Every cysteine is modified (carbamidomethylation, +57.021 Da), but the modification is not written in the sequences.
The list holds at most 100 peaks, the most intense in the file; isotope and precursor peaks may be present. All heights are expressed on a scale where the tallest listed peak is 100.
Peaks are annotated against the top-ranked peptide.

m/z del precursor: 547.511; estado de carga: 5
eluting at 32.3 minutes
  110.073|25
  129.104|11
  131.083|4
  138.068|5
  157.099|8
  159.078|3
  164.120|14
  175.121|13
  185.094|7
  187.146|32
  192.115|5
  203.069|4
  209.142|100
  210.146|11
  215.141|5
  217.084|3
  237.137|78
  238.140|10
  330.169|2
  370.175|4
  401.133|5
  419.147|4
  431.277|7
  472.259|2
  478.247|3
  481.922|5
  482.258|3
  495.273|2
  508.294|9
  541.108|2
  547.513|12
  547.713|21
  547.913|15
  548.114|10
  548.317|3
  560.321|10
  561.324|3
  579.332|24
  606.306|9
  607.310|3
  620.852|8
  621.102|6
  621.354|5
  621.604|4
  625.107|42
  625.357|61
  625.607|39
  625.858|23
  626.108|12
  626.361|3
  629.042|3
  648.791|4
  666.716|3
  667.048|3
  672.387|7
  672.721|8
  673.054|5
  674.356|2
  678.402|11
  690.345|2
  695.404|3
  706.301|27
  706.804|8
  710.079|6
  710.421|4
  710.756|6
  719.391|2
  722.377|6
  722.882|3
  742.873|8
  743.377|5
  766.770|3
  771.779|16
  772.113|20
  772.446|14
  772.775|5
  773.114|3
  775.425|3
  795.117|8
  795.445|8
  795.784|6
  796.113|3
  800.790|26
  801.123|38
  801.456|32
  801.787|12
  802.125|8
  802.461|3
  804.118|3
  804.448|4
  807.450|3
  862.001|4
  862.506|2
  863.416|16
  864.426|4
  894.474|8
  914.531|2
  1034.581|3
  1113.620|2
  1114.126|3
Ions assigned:
110.073  imm. H
157.099  int PS-CO
175.121  y1
185.094  int PS
209.142  a2
210.146  a2 iso1
237.137  b2
238.140  b2 iso1
370.175  int PSGQ
431.277  y3
478.247  b5
547.513  prec^5
547.713  prec^5 iso1
547.913  prec^5 iso2
548.114  prec^5 iso3
560.321  y4
561.324  y4 iso1
606.306  b6
607.310  b6 iso1
672.387  y17+++
672.721  y17+++ iso1
673.054  y17+++ iso2
710.079  y18+++
719.391  b7
771.779  y20+++
772.113  y20+++ iso1
772.446  y20+++ iso2
772.775  y20+++ iso3
800.790  y21+++
801.123  y21+++ iso1
801.456  y21+++ iso2
801.787  y21+++ iso3
914.531  b17-NH3++
Peptide call: HVPSGQIMAVKRIRATVNSQEQKR
Confidence: secure
Modified residues: none
Formula: C115H201N41O34S
Calculated mass: 2732.4980 Da
Protein: Dual specificity mitogen-activated protein kinase kinase 6 (MAP2K6, P52564)
Protein's organism: Homo sapiens
Order not shown by the fragments: H1-V2, M8-Q20, Q22-K23

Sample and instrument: Source species: Homo sapiens. For digestion, trypsin was used. Ions fragmented via HCD.